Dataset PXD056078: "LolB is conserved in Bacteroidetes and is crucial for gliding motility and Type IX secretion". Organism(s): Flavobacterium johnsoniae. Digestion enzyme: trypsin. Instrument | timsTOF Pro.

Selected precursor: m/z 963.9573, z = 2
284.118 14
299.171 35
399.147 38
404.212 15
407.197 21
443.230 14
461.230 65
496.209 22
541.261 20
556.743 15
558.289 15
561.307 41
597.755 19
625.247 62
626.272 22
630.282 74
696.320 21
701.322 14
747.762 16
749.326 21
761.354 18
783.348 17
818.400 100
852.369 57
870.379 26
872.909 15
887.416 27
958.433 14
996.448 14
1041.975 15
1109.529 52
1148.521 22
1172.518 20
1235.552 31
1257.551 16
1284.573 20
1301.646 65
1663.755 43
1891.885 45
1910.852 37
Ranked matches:
* NIPDADPESGLGSNVGSQGL	high, 90%
Modified residues: none | Elemental formula: C79H127N23O33 | Calculated monoisotopic mass: 1925.8967 Da | Matched intensity: 49% | Cleavages seen: 5 of 19 | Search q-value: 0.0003 | Protein: SusC-like TonB-dependent receptor (Fjoh_0403, A5FMY7) | Neutral mass: 1925.900 Da
Peaks accounted for: 299.171: y3-H2O; 399.147: int(PDAD); 404.212: y4; 443.230: y5-H2O; 461.230: y5; 541.261: int(PESGLG); 625.247: int(PDADPE); 626.272: b6; 818.400: y9; 852.369: b8; 1109.529: b11; 1148.521: b12-H2O; 1235.552: b13-H2O; 1301.646: y14